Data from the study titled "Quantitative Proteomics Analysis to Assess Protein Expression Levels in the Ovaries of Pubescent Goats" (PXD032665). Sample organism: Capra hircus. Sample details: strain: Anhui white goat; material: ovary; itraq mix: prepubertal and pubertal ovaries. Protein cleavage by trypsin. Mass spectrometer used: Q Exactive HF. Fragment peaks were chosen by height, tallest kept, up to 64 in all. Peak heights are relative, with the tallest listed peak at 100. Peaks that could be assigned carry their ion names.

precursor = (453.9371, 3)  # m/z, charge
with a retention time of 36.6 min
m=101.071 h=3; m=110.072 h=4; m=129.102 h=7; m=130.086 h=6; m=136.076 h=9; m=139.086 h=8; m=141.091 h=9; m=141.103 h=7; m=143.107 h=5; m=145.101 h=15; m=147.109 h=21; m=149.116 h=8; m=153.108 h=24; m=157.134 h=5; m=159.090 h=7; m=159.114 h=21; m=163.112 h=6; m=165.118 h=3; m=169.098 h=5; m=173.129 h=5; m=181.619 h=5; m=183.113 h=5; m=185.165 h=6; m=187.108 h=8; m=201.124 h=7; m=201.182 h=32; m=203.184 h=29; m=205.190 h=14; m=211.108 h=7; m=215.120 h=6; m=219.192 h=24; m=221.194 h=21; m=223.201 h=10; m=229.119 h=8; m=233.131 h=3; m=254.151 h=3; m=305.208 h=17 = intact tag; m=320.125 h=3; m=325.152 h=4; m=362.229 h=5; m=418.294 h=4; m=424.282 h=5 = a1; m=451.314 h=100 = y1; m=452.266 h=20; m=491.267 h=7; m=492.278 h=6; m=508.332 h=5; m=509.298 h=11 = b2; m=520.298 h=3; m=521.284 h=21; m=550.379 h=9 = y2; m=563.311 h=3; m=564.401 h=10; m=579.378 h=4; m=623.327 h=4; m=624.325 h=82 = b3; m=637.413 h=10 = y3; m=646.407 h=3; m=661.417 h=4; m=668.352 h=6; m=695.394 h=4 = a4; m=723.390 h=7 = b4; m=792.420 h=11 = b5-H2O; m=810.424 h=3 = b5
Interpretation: [+304.2054]-FGDVSVK[+304.2054]
P(correct): 95%
Share of listed intensity explained: 35% | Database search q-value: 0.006 | From protein: RNA-binding protein 15 (RBM15, A0A8C2RSJ6) | Residues: 197-203 | Organism: Capra hircus | Precursor neutral mass: 1358.789 Da